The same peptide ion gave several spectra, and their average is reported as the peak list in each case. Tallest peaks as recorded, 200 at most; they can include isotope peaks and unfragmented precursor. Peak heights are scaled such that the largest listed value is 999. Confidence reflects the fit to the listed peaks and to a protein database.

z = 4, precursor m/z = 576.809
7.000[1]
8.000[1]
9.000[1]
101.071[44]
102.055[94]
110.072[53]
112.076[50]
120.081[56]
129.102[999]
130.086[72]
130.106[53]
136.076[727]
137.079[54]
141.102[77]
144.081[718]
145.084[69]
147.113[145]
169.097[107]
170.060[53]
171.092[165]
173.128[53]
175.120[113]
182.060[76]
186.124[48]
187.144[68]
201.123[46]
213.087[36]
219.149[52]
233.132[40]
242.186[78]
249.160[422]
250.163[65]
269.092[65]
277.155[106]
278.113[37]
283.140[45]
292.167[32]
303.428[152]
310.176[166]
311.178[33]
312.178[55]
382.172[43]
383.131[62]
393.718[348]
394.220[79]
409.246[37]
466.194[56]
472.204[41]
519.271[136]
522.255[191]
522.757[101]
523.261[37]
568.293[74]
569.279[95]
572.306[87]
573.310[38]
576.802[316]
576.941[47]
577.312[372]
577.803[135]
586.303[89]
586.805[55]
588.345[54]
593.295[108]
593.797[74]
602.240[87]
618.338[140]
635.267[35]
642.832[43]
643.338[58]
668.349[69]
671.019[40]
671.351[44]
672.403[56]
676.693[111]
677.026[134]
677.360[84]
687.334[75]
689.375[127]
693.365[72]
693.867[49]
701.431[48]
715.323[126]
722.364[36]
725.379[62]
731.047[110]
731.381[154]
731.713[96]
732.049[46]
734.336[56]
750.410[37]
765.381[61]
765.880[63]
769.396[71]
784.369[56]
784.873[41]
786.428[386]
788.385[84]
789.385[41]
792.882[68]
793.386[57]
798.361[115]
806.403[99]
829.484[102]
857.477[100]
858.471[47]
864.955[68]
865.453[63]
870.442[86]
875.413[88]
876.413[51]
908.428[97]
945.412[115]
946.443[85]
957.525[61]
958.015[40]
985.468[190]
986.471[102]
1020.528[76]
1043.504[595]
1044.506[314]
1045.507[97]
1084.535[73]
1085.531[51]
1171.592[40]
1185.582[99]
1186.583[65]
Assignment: LYNGKETITLKPASTDYVYK 99%
Chemical formula: C106H166N24O33; Bonds covered: 16 of 19
Peak identities:
147.113 y1
310.176 y2
409.246 y3
572.306 y4
687.334 y5
788.385 y6
875.413 y7
946.443 y8
1043.504 y9
522.255 y9²⁺
1171.592 y10
586.303 y10²⁺
693.365 y12²⁺
864.955 y15²⁺
676.693 y18³⁺
731.047 y19³⁺
277.155 b2
806.403 b7
1020.528 b9
129.102 y1-H2O
130.086 y1-NH3
292.167 y2-H2O
750.410 b14-NH3²⁺
249.160 a2
576.802 parent⁴⁺
472.204 PASTD internal
635.267 PASTDY internal
102.055 immonium E
136.076 immonium Y
130.106 y1-H2O 13C
137.079 immonium Y 13C
250.163 a2 13C
311.178 y2 13C
522.757 y9²⁺ 13C
523.261 y9²⁺ 13C2
573.310 y4 13C
586.805 y10²⁺ 13C
677.026 y18³⁺ 13C
677.360 y18³⁺ 13C2
693.867 y12²⁺ 13C
731.381 y19³⁺ 13C
731.713 y19³⁺ 13C2
732.049 y19³⁺ 13C3
789.385 y6 13C
865.453 y15²⁺ 13C
876.413 y7 13C
1044.506 y9 13C
1045.507 y9 13C2

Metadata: The specimen is from Escherichia coli. MS/MS fragmentation: HCD.